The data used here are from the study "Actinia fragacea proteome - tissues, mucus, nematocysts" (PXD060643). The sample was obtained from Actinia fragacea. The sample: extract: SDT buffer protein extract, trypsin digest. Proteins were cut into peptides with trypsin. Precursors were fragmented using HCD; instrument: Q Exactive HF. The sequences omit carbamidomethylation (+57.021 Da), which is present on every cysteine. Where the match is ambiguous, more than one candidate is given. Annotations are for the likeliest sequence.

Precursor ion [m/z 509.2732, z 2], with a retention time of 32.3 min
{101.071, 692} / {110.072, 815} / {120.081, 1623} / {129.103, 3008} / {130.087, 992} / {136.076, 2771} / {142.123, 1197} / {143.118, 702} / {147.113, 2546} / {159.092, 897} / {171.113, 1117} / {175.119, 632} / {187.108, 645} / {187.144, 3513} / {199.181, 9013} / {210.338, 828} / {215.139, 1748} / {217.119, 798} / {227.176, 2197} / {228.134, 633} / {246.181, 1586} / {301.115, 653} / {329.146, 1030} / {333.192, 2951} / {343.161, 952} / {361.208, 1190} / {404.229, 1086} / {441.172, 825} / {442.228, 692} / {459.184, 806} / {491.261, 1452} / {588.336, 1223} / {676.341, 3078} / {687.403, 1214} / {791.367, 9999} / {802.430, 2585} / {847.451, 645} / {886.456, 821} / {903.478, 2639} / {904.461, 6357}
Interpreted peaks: 147.11 is y1 +K; 333.19 is y2 +W; 404.23 is y3 +A; 491.26 is y4 +S; 676.34 is y6 +GQ; 791.37 is y7 +D; 227.18 is b2 +IL; 129.10 is y1-H2O; 130.09 is y1-NH3; 199.18 is a2; 301.12 is int DGQ; 101.07 is Imm-Q; 159.09 is Imm-W
Best candidate: ILDGQSAWK - 99%
Mass error: +2.7 ppm; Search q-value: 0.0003; Protein match: Major antigen-like (LOC116302485, A0A6P8ILG1); Position in protein: 2096-2104; Measured neutral mass: 1016.532 Da; Peptide ends: one end was not made by the enzyme; Stretches of unproven order: G4-Q5